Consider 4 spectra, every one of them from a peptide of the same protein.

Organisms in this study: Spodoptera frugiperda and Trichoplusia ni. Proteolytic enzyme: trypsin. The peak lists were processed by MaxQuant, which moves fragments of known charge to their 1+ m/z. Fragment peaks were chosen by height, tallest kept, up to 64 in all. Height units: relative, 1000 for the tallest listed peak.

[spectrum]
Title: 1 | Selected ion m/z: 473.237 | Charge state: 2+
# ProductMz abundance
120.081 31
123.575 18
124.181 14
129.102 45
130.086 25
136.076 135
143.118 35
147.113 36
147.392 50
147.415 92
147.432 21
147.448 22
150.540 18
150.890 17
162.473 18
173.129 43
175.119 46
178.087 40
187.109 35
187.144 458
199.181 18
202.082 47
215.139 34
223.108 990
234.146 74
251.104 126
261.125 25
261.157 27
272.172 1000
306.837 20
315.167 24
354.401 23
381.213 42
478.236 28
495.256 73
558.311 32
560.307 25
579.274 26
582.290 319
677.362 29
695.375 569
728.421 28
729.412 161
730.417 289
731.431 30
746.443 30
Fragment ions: immonium F at 120.081, y1-H2O at 129.102, y1-NH3 at 130.086, immonium Y at 136.076, y1 at 147.113, int. SN at 202.082, a2 at 223.108, y2 at 234.146, b2 at 251.104, int. LSN at 315.167, y3 at 381.213, y4-NH3 at 478.236, y4 at 495.256, y5 at 582.290, y6-H2O at 677.362, y6 at 695.375
Matches:
  SYLSNFSK, probability 0.99

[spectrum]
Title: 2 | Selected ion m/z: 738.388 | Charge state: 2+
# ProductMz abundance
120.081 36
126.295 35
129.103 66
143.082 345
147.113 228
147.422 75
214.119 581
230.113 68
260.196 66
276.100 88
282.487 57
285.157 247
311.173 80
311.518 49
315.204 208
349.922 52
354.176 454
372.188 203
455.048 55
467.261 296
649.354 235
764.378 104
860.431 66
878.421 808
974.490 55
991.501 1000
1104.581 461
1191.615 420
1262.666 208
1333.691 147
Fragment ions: y1-H2O at 129.103, b1 at 143.082, y1 at 147.113, b2 at 214.119, int. AAS at 230.113, b3 at 285.157, b4-H2O at 354.176, b4 at 372.188, b5-H2O at 467.261, y6 at 649.354, y7 at 764.378, y8 at 878.421, y9-NH3 at 974.490, y9 at 991.501, y10 at 1104.581, y11 at 1191.615, y12 at 1262.666, y13 at 1333.691
Matches:
  (carb)-VAASLINDSSEAKK, probability 0.90

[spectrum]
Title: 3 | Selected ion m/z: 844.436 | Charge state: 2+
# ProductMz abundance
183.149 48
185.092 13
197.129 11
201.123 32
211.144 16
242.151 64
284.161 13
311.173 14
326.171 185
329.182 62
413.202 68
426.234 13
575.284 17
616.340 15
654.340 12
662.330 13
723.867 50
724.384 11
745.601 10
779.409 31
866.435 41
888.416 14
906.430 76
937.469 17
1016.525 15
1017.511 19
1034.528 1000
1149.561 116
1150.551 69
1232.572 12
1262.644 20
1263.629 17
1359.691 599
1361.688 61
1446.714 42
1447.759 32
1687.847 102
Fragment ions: int. PL-CO at 183.149, int. SP at 185.092, int. LS at 201.123, int. PL at 211.144, b3 at 242.151, b4-H2O at 311.173, int. PLD at 326.171, b4 at 329.182, int. SPLD at 413.202, b5 at 426.234, y10^2+ at 575.284, y5 at 616.340, b7 at 654.340, int. PASYSR at 662.330, y13^2+ at 723.867, y6 at 779.409, y7 at 866.435, y8 at 937.469, y9-H2O at 1016.525, y9-NH3 at 1017.511, y9 at 1034.528, y10 at 1149.561, y11 at 1262.644, y12 at 1359.691, y13 at 1446.714
Matches:
  GALSPLDPASYSRPEK, probability 0.99

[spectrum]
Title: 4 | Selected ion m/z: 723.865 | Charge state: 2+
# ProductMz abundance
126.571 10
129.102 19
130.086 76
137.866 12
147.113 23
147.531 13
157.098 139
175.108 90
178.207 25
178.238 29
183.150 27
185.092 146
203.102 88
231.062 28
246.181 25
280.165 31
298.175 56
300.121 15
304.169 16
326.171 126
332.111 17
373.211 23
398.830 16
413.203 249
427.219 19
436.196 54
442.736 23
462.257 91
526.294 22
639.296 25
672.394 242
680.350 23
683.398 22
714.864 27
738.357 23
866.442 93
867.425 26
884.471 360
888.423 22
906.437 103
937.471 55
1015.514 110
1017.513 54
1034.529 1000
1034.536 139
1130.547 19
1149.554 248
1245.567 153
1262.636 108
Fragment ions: y1-H2O at 129.102, y1-NH3 at 130.086, y1 at 147.113, a2 at 157.098, b2 at 185.092, b3-H2O at 280.165, b3 at 298.175, int. PLD at 326.171, y3 at 373.211, b4 at 413.203, y12^2+ at 680.350, parent-H2O^2+ at 714.864, y7 at 866.442, y8 at 937.471, y9 at 1034.529, y10 at 1149.554, y11 at 1262.636
Matches:
  SPLDPASYSRPEK, probability 0.99

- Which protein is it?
  Leukotriene A-4 hydrolase isoform X1 (LOC113504874, A0A7E5WQX7, Trichoplusia ni).

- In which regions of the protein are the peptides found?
  GALSPLDPASYSRPEK (44-59), SPLDPASYSRPEK (47-59), VAASLINDSSEAKK (365-378), SYLSNFSK (452-459).

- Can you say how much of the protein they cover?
  covered=38; length=655 residues; coverage=6%